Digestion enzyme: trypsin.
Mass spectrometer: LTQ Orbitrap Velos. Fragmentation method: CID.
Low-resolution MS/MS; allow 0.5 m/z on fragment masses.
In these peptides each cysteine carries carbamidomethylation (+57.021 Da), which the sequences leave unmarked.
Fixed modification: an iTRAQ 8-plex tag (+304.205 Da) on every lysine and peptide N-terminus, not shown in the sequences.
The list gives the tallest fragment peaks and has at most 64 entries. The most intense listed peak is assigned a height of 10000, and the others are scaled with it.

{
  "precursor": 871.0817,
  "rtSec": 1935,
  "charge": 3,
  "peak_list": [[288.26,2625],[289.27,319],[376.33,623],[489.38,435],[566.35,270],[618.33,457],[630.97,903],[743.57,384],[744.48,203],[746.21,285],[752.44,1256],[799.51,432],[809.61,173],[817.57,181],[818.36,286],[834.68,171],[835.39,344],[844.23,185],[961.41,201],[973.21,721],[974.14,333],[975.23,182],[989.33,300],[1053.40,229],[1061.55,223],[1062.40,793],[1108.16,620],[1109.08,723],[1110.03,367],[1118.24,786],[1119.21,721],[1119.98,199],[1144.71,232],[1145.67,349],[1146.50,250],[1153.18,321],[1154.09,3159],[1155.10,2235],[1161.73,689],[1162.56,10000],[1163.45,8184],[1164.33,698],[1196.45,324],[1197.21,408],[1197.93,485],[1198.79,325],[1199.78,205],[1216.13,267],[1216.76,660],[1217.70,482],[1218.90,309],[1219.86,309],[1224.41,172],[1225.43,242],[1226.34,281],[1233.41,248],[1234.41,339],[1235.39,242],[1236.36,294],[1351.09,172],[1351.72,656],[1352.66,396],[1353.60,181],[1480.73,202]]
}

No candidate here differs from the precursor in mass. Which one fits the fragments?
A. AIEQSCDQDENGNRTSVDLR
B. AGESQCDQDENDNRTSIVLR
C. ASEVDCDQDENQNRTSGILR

A
Matching the b and y ions to the spectrum gives 18 for A, 6 for B and 6 for C.

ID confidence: 99%
Identified fragments:
288.26	y2
376.33	b1
489.38	b2
566.35	y10(2+)
618.33	b3
630.97	y11(2+)
752.44	y13(2+)
961.41	b14(2+)
1162.56	b18(2+)
1351.72	b9
1352.66	b9 isotope
1480.73	b10